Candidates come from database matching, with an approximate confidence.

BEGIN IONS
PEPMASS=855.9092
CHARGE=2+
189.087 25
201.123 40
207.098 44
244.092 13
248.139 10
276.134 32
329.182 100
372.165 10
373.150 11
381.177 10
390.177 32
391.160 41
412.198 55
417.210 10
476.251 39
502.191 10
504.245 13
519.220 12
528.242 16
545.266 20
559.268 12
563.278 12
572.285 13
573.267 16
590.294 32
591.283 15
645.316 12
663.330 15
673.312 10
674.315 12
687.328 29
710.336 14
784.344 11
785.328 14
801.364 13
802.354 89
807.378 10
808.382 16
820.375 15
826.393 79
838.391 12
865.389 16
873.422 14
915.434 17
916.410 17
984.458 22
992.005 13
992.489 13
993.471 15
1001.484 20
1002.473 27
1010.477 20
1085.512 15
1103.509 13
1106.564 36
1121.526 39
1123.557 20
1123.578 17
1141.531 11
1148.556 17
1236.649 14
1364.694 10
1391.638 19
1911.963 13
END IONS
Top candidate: SIQFNPWQFQDLST (confidence 99%)
Modified residues: none
Elemental formula: C79H111N19O24
Monoisotopic mass: 1709.8049 Da
Error: -0.6 ppm
Explained intensity: 54%
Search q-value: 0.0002
Source protein: Oxysterol-binding protein-related protein 3B (ORP3B, Q9SR33)
Annotated peaks:
y2	207.098
y6	710.336
y7	838.391
y9	1121.526
b2	201.123
b3	329.182
b4	476.251
b5	590.294
b7	873.422
b8	1001.484
b9	1148.556
b11	1391.638
y2-H2O	189.087
y9-H2O	1103.509
b5-H2O	572.285
b5-NH3	573.267
b8-NH3	984.458
QFN internal	390.177
FQD internal	391.160
PWQ internal	412.198
FQDL internal	504.245
QFQD internal	519.220
PWQF internal	559.268
PWQFQ internal	687.328
PWQFQD internal	802.354

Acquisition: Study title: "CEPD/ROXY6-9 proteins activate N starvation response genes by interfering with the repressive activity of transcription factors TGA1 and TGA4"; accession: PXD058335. The sample was prepared from Arabidopsis thaliana. Conditions of this sample: strain: Col-0; material: root; treatment: biotin 150 µM, 1 h; extract: streptavidin pull-down of biotinylated proteins. The digesting enzyme was trypsin. MS/MS acquired on Q Exactive HF. The software merged each recognised isotope cluster into one peak at charge 1.